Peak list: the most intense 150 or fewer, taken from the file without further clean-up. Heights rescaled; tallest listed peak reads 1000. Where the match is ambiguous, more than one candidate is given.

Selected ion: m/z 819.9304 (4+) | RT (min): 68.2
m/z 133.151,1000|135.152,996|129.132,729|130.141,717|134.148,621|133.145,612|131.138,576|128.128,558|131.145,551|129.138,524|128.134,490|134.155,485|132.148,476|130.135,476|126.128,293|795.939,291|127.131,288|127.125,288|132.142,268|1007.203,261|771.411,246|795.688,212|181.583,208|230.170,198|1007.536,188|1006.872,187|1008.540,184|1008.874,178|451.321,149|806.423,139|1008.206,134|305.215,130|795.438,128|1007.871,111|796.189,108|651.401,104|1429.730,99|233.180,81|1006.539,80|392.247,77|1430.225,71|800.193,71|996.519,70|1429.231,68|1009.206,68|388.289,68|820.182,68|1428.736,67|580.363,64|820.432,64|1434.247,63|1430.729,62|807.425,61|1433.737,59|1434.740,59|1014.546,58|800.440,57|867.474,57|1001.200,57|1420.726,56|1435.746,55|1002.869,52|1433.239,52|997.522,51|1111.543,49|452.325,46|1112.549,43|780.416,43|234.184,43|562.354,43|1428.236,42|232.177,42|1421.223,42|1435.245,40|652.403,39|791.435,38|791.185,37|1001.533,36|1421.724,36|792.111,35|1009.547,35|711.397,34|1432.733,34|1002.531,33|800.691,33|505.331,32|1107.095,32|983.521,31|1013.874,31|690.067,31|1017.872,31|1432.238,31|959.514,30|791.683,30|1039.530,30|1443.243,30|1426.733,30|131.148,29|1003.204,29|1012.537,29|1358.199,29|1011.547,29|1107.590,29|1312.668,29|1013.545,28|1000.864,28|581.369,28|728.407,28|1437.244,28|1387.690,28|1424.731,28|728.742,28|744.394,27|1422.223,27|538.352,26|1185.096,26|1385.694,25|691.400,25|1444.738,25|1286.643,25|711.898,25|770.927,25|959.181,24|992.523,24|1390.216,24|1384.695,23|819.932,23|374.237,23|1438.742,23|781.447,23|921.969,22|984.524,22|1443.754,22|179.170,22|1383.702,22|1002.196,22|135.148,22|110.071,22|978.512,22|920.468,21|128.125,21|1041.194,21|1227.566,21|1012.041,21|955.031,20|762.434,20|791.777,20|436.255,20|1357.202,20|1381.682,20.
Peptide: (tmtpro)-SLGEDNK(tmtpro)S(ph)VK(tmtpro)DDESEAEK(tmtpro)
Confidence: 99%
Mods: a TMTpro tag on the N-terminus, a TMTpro tag on K7, phosphorylation on S8, a TMTpro tag on K10 and a TMTpro tag on K18
Chemical formula: C111[13C]28H231N26[15N]8O52P
Theoretical neutral mass: 3275.6916 Da
Intensity explained: 71%
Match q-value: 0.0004
Protein: RNA-binding protein musashi, putative (PF3D7_0916700, Q8I2Y5)
Position in protein: 82-99
Protein's organism: Plasmodium falciparum
Annotation: 451.32 y1, 580.36 y2, 651.40 y3, 867.47 y5, 996.52 y6, 1111.54 y7, 1443.24 y17(2+), 392.25 b1, 505.33 b2, 562.35 b3, 691.40 b4, 806.42 b5, 920.47 b6, 762.43 y4-18, 978.51 y6-18, 711.40 b8-98(2+), 795.44 p-98(4+), 819.93 p(4+), 305.22 intact tag, 126.13 reporter ion, 127.13 reporter ion, 127.13 reporter ion, 128.13 reporter ion, 128.13 reporter ion, 128.13 reporter ion, 129.13 reporter ion, 129.14 reporter ion, 130.14 reporter ion, 130.14 reporter ion, 131.14 reporter ion, 131.15 reporter ion, 131.15 reporter ion, 132.14 reporter ion, 132.15 reporter ion, 133.15 reporter ion, 133.15 reporter ion, 134.15 reporter ion, 134.16 reporter ion, 135.15 reporter ion, 135.15 reporter ion, 452.33 y1 iso1, 581.37 y2 iso1, 652.40 y3 iso1, 711.90 b8-98(2+) iso1, 795.69 p-98(4+) iso1, 795.94 p-98(4+) iso2, 796.19 p-98(4+) iso3, 807.43 b5 iso1, 820.18 p(4+) iso1, 820.43 p(4+) iso2, 997.52 y6 iso1, 1112.55 y7 iso1, 1443.75 y17(2+) iso1

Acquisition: The sample material stems from Plasmodium falciparum 3D7. Conditions of this sample: strain: 3D7; material: schizonts; treatment: compound 2 for 2 h then washout for 15 min; extract: phosphopeptides (SMOAC TiO2 and Fe-NTA), high pH reversed-phase fraction; tmt mix: PKG-GFP control, pkg T695A and pkg T695E lines (rapamycin treated), 3 biological x 2 technical replicates; fraction: 4. Digest: trypsin. Note that the data were acquired on Orbitrap Eclipse with HCD fragmentation.